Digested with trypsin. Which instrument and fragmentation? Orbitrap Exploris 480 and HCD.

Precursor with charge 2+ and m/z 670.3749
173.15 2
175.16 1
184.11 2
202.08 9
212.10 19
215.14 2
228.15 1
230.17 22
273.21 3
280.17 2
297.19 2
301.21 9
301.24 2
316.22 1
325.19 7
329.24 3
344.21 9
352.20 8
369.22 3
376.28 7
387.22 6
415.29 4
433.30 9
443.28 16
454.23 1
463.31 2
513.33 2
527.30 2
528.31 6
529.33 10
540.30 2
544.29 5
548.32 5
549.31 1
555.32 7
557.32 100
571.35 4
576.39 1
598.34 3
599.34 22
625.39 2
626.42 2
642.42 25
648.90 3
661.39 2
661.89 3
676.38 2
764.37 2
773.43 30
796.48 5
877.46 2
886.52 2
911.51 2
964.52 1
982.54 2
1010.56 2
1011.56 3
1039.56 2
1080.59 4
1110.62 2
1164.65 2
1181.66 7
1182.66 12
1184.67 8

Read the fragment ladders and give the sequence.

The precursor, m/z 670.3749 with charge state 2+, has neutral mass 1338.735 Da.

y ladder, starting at 19.018 for water plus a proton, read from the C-terminus:
y1 376.28: +357.26 = K(+229.16)
y2 433.30: +57.02 = G
y3 548.32: +115.02 = D
y4 676.38: +128.06 = Q
y5 773.43: +97.05 = P
y6 886.52: +113.09 = L/I
What is left from the last y ion to MH+: 453.22 = residues left unassigned

Result: <453.22>LPQDGK[+229.1629], incomplete where a mass is shown. Read L as L or I.

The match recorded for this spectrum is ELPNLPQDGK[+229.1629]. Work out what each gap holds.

ELPN accounts for the 453.22 gap (calc. 453.222).
The whole peptide comes to 1338.735 Da, against 1338.735 measured.

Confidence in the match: 99%
Assignments:
m/z 215.14: a2
m/z 230.17: tag ion
m/z 376.28: y1
m/z 387.22: y5++
m/z 415.29: y2-H2O
m/z 433.30: y2
m/z 454.23: b4
m/z 548.32: y3
m/z 549.31: y8++
m/z 676.38: y4
m/z 773.43: y5
m/z 886.52: y6
m/z 1080.59: y8-NH3